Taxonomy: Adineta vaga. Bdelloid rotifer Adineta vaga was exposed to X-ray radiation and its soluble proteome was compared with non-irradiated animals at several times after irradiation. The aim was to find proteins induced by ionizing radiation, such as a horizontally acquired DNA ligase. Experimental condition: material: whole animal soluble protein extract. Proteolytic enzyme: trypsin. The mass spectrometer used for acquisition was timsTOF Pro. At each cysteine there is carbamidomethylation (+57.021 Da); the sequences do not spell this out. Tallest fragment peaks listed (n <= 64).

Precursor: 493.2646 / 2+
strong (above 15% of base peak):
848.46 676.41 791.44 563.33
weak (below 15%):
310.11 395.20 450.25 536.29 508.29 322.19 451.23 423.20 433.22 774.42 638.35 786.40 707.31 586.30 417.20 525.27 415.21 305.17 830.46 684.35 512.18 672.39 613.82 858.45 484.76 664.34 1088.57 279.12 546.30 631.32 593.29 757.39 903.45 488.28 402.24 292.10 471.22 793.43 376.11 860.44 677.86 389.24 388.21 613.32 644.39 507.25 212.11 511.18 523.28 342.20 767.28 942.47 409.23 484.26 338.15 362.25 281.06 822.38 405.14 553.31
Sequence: HGDIIQFR
Conf.: 99%
Molecular formula: C44H68N14O12; Monoisotopic mass: 984.5141 Da; Mass error: +0.5 ppm; Bond coverage: 6 of 7; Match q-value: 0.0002; Precursor neutral mass: 984.515 Da
Assigned peaks:
292.10  b3-18
305.17  y2-17
310.11  b3
322.19  y2
395.20  a4
423.20  b4
433.22  y3-17
450.25  y3
484.26  p-18^2
508.29  a5
536.29  b5
546.30  y4-17
563.33  y4
664.34  b6
676.41  y5
774.42  y6-17
791.44  y6
830.46  y7-18
848.46  y7